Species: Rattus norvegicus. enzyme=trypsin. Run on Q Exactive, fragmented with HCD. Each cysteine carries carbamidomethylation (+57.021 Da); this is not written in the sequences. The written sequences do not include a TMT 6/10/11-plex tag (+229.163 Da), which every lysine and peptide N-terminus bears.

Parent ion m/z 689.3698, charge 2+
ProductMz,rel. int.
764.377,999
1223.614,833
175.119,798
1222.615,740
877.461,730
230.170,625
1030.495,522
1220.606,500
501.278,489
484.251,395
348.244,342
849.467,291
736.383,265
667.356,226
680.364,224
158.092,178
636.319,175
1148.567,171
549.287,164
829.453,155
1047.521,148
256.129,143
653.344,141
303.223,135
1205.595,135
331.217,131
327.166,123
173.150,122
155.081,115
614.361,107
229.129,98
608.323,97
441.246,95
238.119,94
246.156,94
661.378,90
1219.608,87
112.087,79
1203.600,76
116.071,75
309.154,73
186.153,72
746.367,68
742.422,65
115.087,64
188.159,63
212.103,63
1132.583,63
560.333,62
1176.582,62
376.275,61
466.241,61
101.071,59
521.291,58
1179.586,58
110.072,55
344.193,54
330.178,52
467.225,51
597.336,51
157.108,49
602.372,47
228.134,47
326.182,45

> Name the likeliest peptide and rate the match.
TW[Dioxidation]SQLPGTAR
ID confidence: strong
Other possibilities: none close

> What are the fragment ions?
Imm-Q (101.07), Imm-R-17 (112.09), int. PG (155.08), y1-18 (157.11), y1-17 (158.09), y1 (175.12), y2-17 (229.13), intact tag (230.17), int. PGT-18 (238.12), y2 (246.16), int. PGT (256.13), a1 (303.22), int. PGTA (327.17), y3-17 (330.18), b1 (331.22), y5-17 (484.25), y5 (501.28), a2 (521.29), b2 (549.29), y6-17 (597.34), a3 (608.32), y6 (614.36), b3 (636.32), prec-18(2+) (680.36), a4 (736.38), y7 (742.42), b4-18 (746.37), b4 (764.38), y8 (829.45), a5 (849.47), b5 (877.46), y9-17 (1030.50), y9 (1047.52), b8 (1132.58)

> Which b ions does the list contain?
b1, b2, b3, b4, b5 and b8.